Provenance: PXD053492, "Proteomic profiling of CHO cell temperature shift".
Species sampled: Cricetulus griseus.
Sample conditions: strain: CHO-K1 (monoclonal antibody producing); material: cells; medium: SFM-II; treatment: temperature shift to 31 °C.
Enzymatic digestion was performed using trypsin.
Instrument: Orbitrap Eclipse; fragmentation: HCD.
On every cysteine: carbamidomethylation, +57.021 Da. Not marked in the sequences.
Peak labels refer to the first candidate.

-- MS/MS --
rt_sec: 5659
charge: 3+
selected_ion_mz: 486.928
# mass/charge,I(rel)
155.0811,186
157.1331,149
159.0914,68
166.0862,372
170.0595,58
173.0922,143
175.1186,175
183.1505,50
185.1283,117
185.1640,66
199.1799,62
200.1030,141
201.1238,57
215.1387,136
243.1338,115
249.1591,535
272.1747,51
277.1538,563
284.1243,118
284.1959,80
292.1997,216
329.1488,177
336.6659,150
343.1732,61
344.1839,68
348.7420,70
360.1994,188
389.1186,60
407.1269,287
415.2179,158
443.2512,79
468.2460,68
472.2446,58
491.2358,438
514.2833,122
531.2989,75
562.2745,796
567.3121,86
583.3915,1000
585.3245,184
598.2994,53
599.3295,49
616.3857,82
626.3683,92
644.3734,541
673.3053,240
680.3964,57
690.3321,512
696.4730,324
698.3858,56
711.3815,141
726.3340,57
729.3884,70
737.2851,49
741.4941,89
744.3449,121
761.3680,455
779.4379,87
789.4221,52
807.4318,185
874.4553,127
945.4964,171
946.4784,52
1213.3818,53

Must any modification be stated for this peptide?
No, none.

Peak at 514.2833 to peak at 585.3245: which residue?
With a residue mass of 71.0371, alanine (A) matches the gap of 71.0412.

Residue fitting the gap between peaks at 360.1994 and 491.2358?
The gap is 131.0364, which matches methionine (M), residue mass 131.0405.

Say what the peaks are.
* 175.1186 = y1 +R
* 360.1994 = y3 +NA
* 491.2358 = y4 +M
* 562.2745 = y5 +A
* 690.3321 = y6 +Q
* 761.3680 = y7 +A
* 874.4553 = y8 +L
* 945.4964 = y9 +A
* 173.0922 = b2 +AT
* 415.2179 = b4 +EL
* 514.2833 = b5 +V
* 585.3245 = b6 +A
* 343.1732 = y3-NH3
* 673.3053 = y6-NH3
* 744.3449 = y7-NH3
* 155.0811 = b2-H2O
* 284.1243 = b3-H2O
* 567.3121 = b6-H2O
* 680.3964 = b7-H2O
* 284.1959 = int LVA
* 344.1839 = int TEL
* 443.2512 = int TELV

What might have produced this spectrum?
{"ATELVALAQAMNAR": "confident"}

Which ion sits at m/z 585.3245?
m/z 585.3245 corresponds to b6, i.e. the first 6 residues (ATELVA), charge 1+.

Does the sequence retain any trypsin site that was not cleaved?
It has none.